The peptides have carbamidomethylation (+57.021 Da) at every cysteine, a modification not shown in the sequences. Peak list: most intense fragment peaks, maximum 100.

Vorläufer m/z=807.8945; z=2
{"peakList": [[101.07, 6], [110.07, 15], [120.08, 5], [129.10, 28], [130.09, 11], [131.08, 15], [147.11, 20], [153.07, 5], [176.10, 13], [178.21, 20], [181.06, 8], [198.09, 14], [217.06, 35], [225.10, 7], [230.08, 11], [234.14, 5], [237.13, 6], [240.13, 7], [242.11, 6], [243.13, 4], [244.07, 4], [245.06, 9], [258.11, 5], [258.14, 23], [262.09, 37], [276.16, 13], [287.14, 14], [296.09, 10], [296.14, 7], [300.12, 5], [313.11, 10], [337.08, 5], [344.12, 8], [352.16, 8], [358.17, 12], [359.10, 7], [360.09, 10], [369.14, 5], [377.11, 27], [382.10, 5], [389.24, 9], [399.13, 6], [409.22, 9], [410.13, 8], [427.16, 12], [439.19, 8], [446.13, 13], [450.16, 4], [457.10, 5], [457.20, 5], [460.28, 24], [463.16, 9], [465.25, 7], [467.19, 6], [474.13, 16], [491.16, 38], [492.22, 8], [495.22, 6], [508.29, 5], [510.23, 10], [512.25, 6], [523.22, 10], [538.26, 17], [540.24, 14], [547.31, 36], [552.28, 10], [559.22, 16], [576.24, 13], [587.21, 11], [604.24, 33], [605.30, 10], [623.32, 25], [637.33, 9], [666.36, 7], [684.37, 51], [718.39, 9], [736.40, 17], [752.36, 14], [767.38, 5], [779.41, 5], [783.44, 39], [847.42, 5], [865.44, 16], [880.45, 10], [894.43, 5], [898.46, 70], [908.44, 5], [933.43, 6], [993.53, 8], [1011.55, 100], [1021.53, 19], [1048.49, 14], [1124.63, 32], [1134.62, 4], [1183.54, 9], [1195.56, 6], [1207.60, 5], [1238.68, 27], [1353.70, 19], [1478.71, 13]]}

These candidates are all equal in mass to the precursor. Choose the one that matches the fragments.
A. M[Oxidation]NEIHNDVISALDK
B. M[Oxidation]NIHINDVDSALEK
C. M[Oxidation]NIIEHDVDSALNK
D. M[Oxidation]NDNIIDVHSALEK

(D)
The counts of b and y ions that match are 3 for A, 9 for B, 3 for C and 16 for D.

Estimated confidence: very high
Annotation: 110.07 = Imm-H; 129.10 = y1-H2O; 130.09 = y1-NH3; 147.11 = y1; 198.09 = b2-CH4SO; 225.10 = HS internal; 230.08 = ND internal; 237.13 = VH internal; 243.13 = LE internal; 244.07 = b2-H2O; 245.06 = b2-NH3; 258.14 = y2-H2O; 262.09 = b2; 276.16 = y2; 296.14 = HSA internal; 313.11 = b3-CH4SO; 344.12 = NDN internal; 352.16 = DVH internal; 359.10 = b3-H2O; 360.09 = b3-NH3; 377.11 = b3; 389.24 = y3; 409.22 = HSAL internal; 427.16 = b4-CH4SO; 439.19 = DVHS internal; 457.20 = NDNI internal; 460.28 = y4; 463.16 = a4; 465.25 = IDVH internal; 474.13 = b4-NH3; 491.16 = b4; 540.24 = b5-CH4SO; 547.31 = y5; 576.24 = a5; 587.21 = b5-NH3; 604.24 = b5; 666.36 = y6-H2O; 684.37 = y6; 783.44 = y7; 880.45 = y8-H2O; 898.46 = y8; 993.53 = y9-H2O; 1011.55 = y9; 1124.63 = y10; 1238.68 = y11; 1353.70 = y12